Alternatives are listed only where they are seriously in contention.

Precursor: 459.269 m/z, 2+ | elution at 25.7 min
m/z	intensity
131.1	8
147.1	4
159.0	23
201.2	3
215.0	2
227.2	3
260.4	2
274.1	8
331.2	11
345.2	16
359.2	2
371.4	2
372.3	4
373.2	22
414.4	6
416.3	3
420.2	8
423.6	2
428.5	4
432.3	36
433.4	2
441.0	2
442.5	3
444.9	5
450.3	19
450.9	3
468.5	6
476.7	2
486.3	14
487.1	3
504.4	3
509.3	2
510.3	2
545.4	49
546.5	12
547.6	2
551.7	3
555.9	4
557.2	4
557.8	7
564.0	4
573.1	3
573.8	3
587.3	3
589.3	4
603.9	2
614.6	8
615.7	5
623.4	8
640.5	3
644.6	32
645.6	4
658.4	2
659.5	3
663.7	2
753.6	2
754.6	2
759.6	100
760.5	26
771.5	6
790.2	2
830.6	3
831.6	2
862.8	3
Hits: {"SADVLTALK": "firm"}
Molecular formula: C40H72N10O14 | Protein's organism: Trypanosoma brucei | Measured neutral mass: 916.523 Da | Specificity: one end was not made by the enzyme | Stretches of unproven order: none
Annotation:
131.1	8	a2
147.1	4	y1
159.0	23	b2
201.2	3	unknown
215.0	2	unknown
227.2	3	unknown
260.4	2	unknown
274.1	8	b3
331.2	11	y3
345.2	16	a4
359.2	2	unknown
371.4	2	unknown
372.3	4	unknown
373.2	22	b4
414.4	6	y4-H2O
416.3	3	unknown
420.2	8	unknown
423.6	2	unknown
428.5	4	unknown
432.3	36	y4
433.4	2	y4 isotope
441.0	2	unknown
442.5	3	unknown
444.9	5	unknown
450.3	19	precursor-H2O++
450.9	3	unknown
468.5	6	unknown
476.7	2	unknown
486.3	14	b5
487.1	3	b5 isotope
504.4	3	unknown
509.3	2	unknown
510.3	2	unknown
545.4	49	y5
546.5	12	y5 isotope
547.6	2	unknown
551.7	3	unknown
555.9	4	unknown
557.2	4	unknown
557.8	7	unknown
564.0	4	unknown
573.1	3	unknown
573.8	3	unknown
587.3	3	b6
589.3	4	unknown
603.9	2	unknown
614.6	8	unknown
615.7	5	unknown
623.4	8	unknown
640.5	3	unknown
644.6	32	y6
645.6	4	y6 isotope
658.4	2	b7
659.5	3	unknown
663.7	2	unknown
753.6	2	unknown
754.6	2	unknown
759.6	100	y7
760.5	26	y7 isotope
771.5	6	b8
790.2	2	unknown
830.6	3	y8
831.6	2	y8 isotope
862.8	3	unknown

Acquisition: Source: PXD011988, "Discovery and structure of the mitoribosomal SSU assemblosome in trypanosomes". The origin of the sample is Trypanosoma brucei brucei TREU927. Protease: trypsin. Mass spectrometer: LTQ Orbitrap Elite. MS2 resolution: low (0.5 m/z tolerance).